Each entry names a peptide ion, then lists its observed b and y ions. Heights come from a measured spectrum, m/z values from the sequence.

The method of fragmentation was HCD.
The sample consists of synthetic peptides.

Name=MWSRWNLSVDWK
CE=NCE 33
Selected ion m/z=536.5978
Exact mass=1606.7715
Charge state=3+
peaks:
| 147.11 | 0.41 | (y1),
| 318.13 | 0.13 | (b2),
| 333.19 | 1.00 | (y2),
| 431.19 | 0.06 | (b6^2+),
| 448.22 | 0.18 | (y3),
| 547.29 | 0.11 | (y4),
| 602.32 | 0.04 | (y9^2+),
| 634.32 | 0.25 | (y5),
| 645.83 | 0.84 | (y10^2+),
| 731.34 | 0.04 | (b11^2+),
| 738.87 | 0.85 | (y11^2+),
| 747.40 | 0.07 | (y6),
| 861.38 | 0.16 | (b6),
| 974.47 | 0.03 | (b7)

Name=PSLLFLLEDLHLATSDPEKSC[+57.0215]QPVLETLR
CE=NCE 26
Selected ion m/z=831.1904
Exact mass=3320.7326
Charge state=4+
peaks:
| 175.12 | 0.07 | (y1),
| 185.09 | 0.60 | (b2),
| 288.20 | 0.02 | (y2),
| 298.18 | 1.00 | (b3),
| 316.19 | 0.01 | (y5^2+),
| 389.25 | 0.08 | (y3),
| 411.26 | 0.77 | (b4),
| 414.25 | 0.20 | (y7^2+),
| 478.28 | 0.02 | (y8^2+),
| 518.29 | 0.08 | (y4),
| 519.61 | 0.01 | (y13^3+),
| 558.33 | 0.37 | (b5),
| 601.81 | 0.02 | (y10^2+),
| 631.38 | 0.13 | (y5),
| 639.86 | 0.34 | (b11^2+),
| 665.86 | 0.10 | (y11^2+),
| 671.41 | 0.23 | (b6),
| 696.40 | 0.19 | (b12^2+),
| 727.70 | 0.13 | (y19^3+),
| 731.92 | 0.14 | (b13^2+),
| 736.39 | 0.02 | (b20^3+),
| 765.40 | 0.28 | (y20^3+),
| 778.91 | 1.00 | (y13^2+),
| 782.44 | 0.07 | (b14^2+),
| 784.50 | 0.09 | (b7),
| 789.73 | 0.03 | (b21^3+),
| 803.74 | 0.06 | (y21^3+),
| 825.96 | 0.02 | (b15^2+),
| 832.42 | 0.18 | (b22^3+),
| 836.42 | 0.06 | (y14^2+),
| 846.76 | 0.16 | (y22^3+),
| 864.77 | 0.02 | (b23^3+),
| 879.94 | 0.09 | (y15^2+),
| 883.47 | 0.20 | (b16^2+),
| 884.45 | 0.37 | (y23^3+),
| 897.79 | 0.01 | (b24^3+),
| 922.14 | 0.35 | (y24^3+),
| 930.46 | 0.19 | (y16^2+),
| 935.49 | 0.01 | (b25^3+),
| 955.56 | 0.06 | (y8),
| 965.98 | 0.28 | (y17^2+),
| 971.17 | 0.62 | (y25^3+),
| 996.52 | 0.02 | (b18^2+),
| 1008.86 | 0.25 | (y26^3+),
| 1022.52 | 0.16 | (y18^2+),
| 1028.57 | 0.09 | (b9),
| 1046.56 | 0.16 | (y27^3+),
| 1060.57 | 0.01 | (b19^2+),
| 1075.57 | 0.15 | (y28^3+),
| 1091.05 | 0.05 | (y19^2+),
| 1115.59 | 0.04 | (y9),
| 1141.65 | 0.03 | (b10),
| 1147.59 | 0.02 | (y20^2+),
| 1184.10 | 0.01 | (b21^2+),
| 1202.62 | 0.06 | (y10),
| 1205.11 | 0.02 | (y21^2+),
| 1269.63 | 0.03 | (y22^2+),
| 1278.71 | 0.01 | (b11),
| 1326.17 | 0.02 | (y23^2+),
| 1382.71 | 0.01 | (y24^2+)

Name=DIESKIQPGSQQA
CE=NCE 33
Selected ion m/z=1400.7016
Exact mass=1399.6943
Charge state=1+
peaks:
| 218.11 | 0.03 | (y2),
| 229.12 | 0.07 | (b2),
| 346.17 | 0.02 | (y3),
| 358.16 | 0.13 | (b3),
| 433.20 | 0.02 | (y4),
| 445.19 | 0.14 | (b4),
| 490.23 | 0.01 | (y5),
| 573.29 | 0.11 | (b5),
| 587.28 | 1.00 | (y6),
| 686.37 | 0.31 | (b6),
| 715.34 | 0.15 | (y7),
| 814.43 | 0.34 | (b7),
| 828.42 | 0.01 | (y8),
| 911.48 | 0.02 | (b8),
| 956.52 | 0.03 | (y9),
| 968.50 | 0.02 | (b9),
| 1043.55 | 0.05 | (y10),
| 1055.54 | 0.03 | (b10),
| 1172.59 | 0.02 | (y11),
| 1183.60 | 0.03 | (b11),
| 1285.67 | 0.01 | (y12),
| 1311.65 | 0.02 | (b12)

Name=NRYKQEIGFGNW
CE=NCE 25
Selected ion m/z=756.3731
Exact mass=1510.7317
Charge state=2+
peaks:
| 205.10 | 0.20 | (y1),
| 271.15 | 0.15 | (b2),
| 319.14 | 0.20 | (y2),
| 376.16 | 0.24 | (y3),
| 434.21 | 0.06 | (b3),
| 466.75 | 0.04 | (b7^2+),
| 523.23 | 0.10 | (y4),
| 562.31 | 0.22 | (b4),
| 568.80 | 0.19 | (b9^2+),
| 580.25 | 0.34 | (y5),
| 597.31 | 0.09 | (b10^2+),
| 654.33 | 1.00 | (b11^2+),
| 690.37 | 0.21 | (b5),
| 693.34 | 0.19 | (y6),
| 819.41 | 0.34 | (b6),
| 822.38 | 0.08 | (y7),
| 932.49 | 0.83 | (b7),
| 950.44 | 0.09 | (y8),
| 989.52 | 0.24 | (b8),
| 1078.53 | 0.04 | (y9),
| 1136.58 | 0.31 | (b9),
| 1193.61 | 0.24 | (b10),
| 1241.59 | 0.08 | (y10),
| 1307.65 | 0.10 | (b11)

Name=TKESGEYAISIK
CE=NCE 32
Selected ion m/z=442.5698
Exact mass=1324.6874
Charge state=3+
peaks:
| 147.11 | 0.52 | (y1),
| 230.15 | 0.13 | (b2),
| 230.66 | 0.04 | (y4^2+),
| 260.20 | 0.32 | (y2),
| 266.18 | 0.02 | (y5^2+),
| 316.65 | 0.06 | (b6^2+),
| 347.23 | 0.97 | (y3),
| 347.71 | 0.06 | (y6^2+),
| 359.19 | 0.09 | (b3),
| 446.22 | 0.04 | (b4),
| 460.31 | 0.85 | (y4),
| 503.25 | 0.20 | (b5),
| 531.35 | 1.00 | (y5),
| 612.83 | 0.02 | (y11^2+),
| 632.29 | 0.50 | (b6),
| 694.41 | 0.36 | (y6),
| 795.35 | 0.16 | (b7),
| 823.46 | 0.01 | (y7),
| 866.39 | 0.06 | (b8),
| 880.48 | 0.01 | (y8),
| 967.51 | 0.01 | (y9),
| 979.47 | 0.01 | (b9)

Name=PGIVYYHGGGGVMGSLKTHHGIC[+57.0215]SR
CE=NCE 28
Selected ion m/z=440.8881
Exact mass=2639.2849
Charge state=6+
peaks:
| 155.08 | 0.23 | (b2),
| 175.12 | 0.04 | (y1),
| 262.15 | 0.02 | (y2),
| 268.17 | 0.18 | (b3),
| 365.18 | 0.35 | (y6^2+),
| 367.23 | 0.07 | (b4),
| 403.55 | 0.05 | (y10^3+),
| 415.71 | 0.04 | (b7^2+),
| 422.18 | 0.12 | (y3),
| 432.56 | 0.11 | (y11^3+),
| 433.71 | 0.07 | (y7^2+),
| 444.22 | 0.03 | (b8^2+),
| 451.57 | 1.00 | (y12^3+),
| 472.73 | 0.03 | (b9^2+),
| 484.23 | 0.16 | (y8^2+),
| 495.25 | 0.90 | (y13^3+),
| 501.25 | 0.12 | (b10^2+),
| 528.27 | 0.03 | (y14^3+),
| 529.76 | 0.52 | (b11^2+),
| 535.27 | 0.07 | (y4),
| 548.28 | 0.22 | (y9^2+),
| 566.28 | 0.04 | (y16^3+),
| 579.29 | 0.09 | (b12^2+),
| 592.29 | 0.40 | (y5),
| 604.82 | 0.11 | (y10^2+),
| 648.34 | 0.10 | (y11^2+),
| 649.98 | 0.03 | (y19^3+),
| 676.85 | 0.37 | (y12^2+),
| 729.35 | 0.10 | (y6),
| 866.40 | 0.04 | (y7),
| 967.45 | 0.04 | (y8),
| 1058.51 | 0.07 | (b11)

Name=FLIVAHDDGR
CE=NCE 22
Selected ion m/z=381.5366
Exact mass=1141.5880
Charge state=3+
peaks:
| 175.12 | 0.02 | (y1),
| 232.14 | 0.09 | (y2),
| 261.16 | 0.16 | (b2),
| 300.13 | 0.17 | (y5^2+),
| 335.65 | 0.29 | (y6^2+),
| 347.17 | 0.06 | (y3),
| 374.24 | 0.01 | (b3),
| 385.18 | 0.36 | (y7^2+),
| 441.73 | 1.00 | (y8^2+),
| 462.19 | 0.08 | (y4),
| 498.27 | 0.26 | (y9^2+),
| 599.25 | 0.09 | (y5),
| 670.29 | 0.22 | (y6),
| 769.36 | 0.06 | (y7)

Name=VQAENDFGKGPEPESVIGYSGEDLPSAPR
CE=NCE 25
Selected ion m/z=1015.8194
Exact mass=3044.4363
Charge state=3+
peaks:
| 175.12 | 0.01 | (y1),
| 228.13 | 0.38 | (b2),
| 264.15 | 0.01 | (y5^2+),
| 272.17 | 0.20 | (y2),
| 299.17 | 0.13 | (b3),
| 343.21 | 0.04 | (y3),
| 428.21 | 0.08 | (b4),
| 430.24 | 0.04 | (y4),
| 514.75 | 0.01 | (y10^2+),
| 527.29 | 0.72 | (y5),
| 542.26 | 0.03 | (b5),
| 596.29 | 0.03 | (y11^2+),
| 624.80 | 0.04 | (y12^2+),
| 636.80 | 0.02 | (b12^2+),
| 640.38 | 0.24 | (y6),
| 657.28 | 0.08 | (b6),
| 681.34 | 0.15 | (y13^2+),
| 685.32 | 0.02 | (b13^2+),
| 730.87 | 0.02 | (y14^2+),
| 749.84 | 0.08 | (b14^2+),
| 755.40 | 0.16 | (y7),
| 774.39 | 0.01 | (y15^2+),
| 793.36 | 0.18 | (b15^2+),
| 804.35 | 0.09 | (b7),
| 842.89 | 0.25 | (b16^2+),
| 861.37 | 0.03 | (b8),
| 884.45 | 0.11 | (y8),
| 887.44 | 0.25 | (y17^2+),
| 899.44 | 0.21 | (b17^2+),
| 927.95 | 0.14 | (b18^2+),
| 941.47 | 0.46 | (y9),
| 951.96 | 0.01 | (y18^2+),
| 989.47 | 0.10 | (b9),
| 1000.48 | 0.04 | (y19^2+),
| 1009.48 | 0.09 | (b19^2+),
| 1028.50 | 0.58 | (y10),
| 1028.99 | 0.08 | (y20^2+),
| 1046.49 | 0.06 | (b10),
| 1052.99 | 0.06 | (b20^2+),
| 1081.51 | 0.02 | (b21^2+),
| 1093.04 | 0.03 | (y21^2+),
| 1121.55 | 0.09 | (y22^2+),
| 1143.54 | 0.01 | (b11),
| 1146.03 | 0.02 | (b22^2+),
| 1191.56 | 0.30 | (y11),
| 1195.09 | 0.09 | (y23^2+),
| 1203.54 | 0.06 | (b23^2+),
| 1248.59 | 1.00 | (y12),
| 1252.60 | 0.05 | (y24^2+),
| 1260.08 | 0.08 | (b24^2+),
| 1272.59 | 0.27 | (b12),
| 1309.62 | 0.10 | (y25^2+),
| 1352.12 | 0.01 | (b26^2+),
| 1361.67 | 0.37 | (y13),
| 1369.64 | 0.01 | (b13),
| 1374.14 | 0.08 | (y26^2+),
| 1387.64 | 0.02 | (b27^2+),
| 1409.66 | 0.31 | (y27^2+),
| 1460.74 | 0.04 | (y14),
| 1498.68 | 0.03 | (b14),
| 1547.77 | 0.04 | (y15),
| 1585.71 | 0.02 | (b15),
| 1676.81 | 0.01 | (y16),
| 1684.78 | 0.06 | (b16),
| 1773.87 | 0.02 | (y17),
| 1797.87 | 0.04 | (b17),
| 1854.89 | 0.01 | (b18)